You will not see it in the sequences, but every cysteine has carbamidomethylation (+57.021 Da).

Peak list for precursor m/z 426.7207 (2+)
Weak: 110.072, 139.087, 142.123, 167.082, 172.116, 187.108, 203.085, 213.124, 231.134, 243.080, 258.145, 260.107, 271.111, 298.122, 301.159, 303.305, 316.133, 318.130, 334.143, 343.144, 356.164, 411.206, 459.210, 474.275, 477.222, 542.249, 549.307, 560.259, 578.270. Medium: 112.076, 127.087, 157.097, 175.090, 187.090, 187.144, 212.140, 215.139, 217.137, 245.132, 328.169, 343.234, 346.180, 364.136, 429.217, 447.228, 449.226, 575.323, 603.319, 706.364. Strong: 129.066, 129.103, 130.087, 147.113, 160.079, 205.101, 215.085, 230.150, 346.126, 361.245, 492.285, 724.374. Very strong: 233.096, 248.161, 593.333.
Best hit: GAMTMLTK (0.99)
Modifications: none | Theoretical neutral mass: 851.4245 Da | Precursor error: +2.8 ppm | Explained intensity: 82% | Bond coverage: 6 of 7 | Protein: Carbonyl reductase [NADPH] 2 (Cbr2, P08074) | Protein positions: 154-161 | Neutral mass: 851.427 Da | Order not fixed by the main ion series: G1-A2
Fragment annotation:
129.066 → b2
129.103 → y1-H2O
130.087 → y1-NH3
147.113 → y1
175.090 → internal AM-CO
187.144 → internal LT-CO
203.085 → internal AM
205.101 → internal MT-CO
215.085 → internal MT-H2O
215.139 → internal LT
217.137 → internal ML-CO
230.150 → y2-H2O
231.134 → y2-NH3
233.096 → internal MT
245.132 → internal ML
248.161 → y2
260.107 → b3
328.169 → internal TML-H2O
343.144 → b4-H2O
343.234 → y3-H2O
346.126 → internal MTM-H2O
346.180 → internal TML
361.245 → y3
364.136 → internal MTM
447.228 → internal TMLT
474.275 → y4-H2O
477.222 → internal MTML
492.285 → y4
575.323 → y5-H2O
593.333 → y5
706.364 → y6-H2O
724.374 → y6

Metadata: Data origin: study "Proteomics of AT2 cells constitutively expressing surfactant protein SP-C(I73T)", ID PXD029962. The biological material was derived from Mus musculus. Conditions of this sample: strain: C57BL/6J; material: isolated lung alveolar type 2 cells; genotype: wild type (WT/CreERT). Enzyme: trypsin. MS/MS on Q Exactive HF, fragmentation by HCD.